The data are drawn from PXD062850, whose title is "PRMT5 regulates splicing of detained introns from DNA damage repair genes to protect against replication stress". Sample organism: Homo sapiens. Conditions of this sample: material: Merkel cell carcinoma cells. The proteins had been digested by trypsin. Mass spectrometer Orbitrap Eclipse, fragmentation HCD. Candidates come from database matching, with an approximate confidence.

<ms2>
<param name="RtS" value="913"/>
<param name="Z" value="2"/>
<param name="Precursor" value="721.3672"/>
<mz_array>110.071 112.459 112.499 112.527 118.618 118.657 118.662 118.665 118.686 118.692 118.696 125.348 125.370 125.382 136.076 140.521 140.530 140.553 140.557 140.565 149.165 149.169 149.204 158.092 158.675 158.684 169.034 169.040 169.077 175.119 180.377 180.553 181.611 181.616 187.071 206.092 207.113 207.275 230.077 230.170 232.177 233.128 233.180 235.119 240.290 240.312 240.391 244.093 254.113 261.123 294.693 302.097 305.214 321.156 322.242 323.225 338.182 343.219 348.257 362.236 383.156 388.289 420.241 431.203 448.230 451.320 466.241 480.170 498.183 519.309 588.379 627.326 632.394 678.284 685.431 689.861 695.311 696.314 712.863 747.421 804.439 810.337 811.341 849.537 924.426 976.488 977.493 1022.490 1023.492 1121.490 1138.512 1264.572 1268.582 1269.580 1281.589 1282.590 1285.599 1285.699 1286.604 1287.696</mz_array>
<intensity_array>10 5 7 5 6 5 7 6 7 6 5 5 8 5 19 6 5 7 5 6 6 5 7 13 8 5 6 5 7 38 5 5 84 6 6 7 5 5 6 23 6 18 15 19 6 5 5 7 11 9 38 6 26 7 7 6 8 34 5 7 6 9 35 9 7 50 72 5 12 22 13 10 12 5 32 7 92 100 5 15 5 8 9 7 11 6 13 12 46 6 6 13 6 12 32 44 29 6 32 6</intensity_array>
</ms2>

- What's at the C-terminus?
  R, arginine.

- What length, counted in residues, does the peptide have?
  10 residues long.

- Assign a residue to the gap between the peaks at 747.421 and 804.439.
  The interval measures 57.018 and matches glycine (G), residue mass 57.021.

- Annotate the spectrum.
  136.076: immonium Y
158.092: y1-NH3
175.119: y1
230.077: internal DGG
305.214: cleaved tag
321.156: y2-NH3
338.182: y2
420.241: b1
448.230: y3-H2O
466.241: y3
519.309: b2
632.394: b3
678.284: y6-NH3
695.311: y6
747.421: b4
804.439: b5
810.337: y7
976.488: b7
1022.490: y9

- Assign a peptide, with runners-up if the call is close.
  (+304.21)-DVIDGGDQYR
Reliability: 99%

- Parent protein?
  Mitochondrial ribonuclease P catalytic subunit (PRORP, O15091), residues 375 to 384.

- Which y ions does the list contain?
  y1, y2, y3, y6, y7 and y9.

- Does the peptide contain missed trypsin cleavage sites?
  Count: 0.

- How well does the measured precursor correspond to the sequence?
  The calculated value is m/z 721.3658, and the resulting error is +2.0 ppm.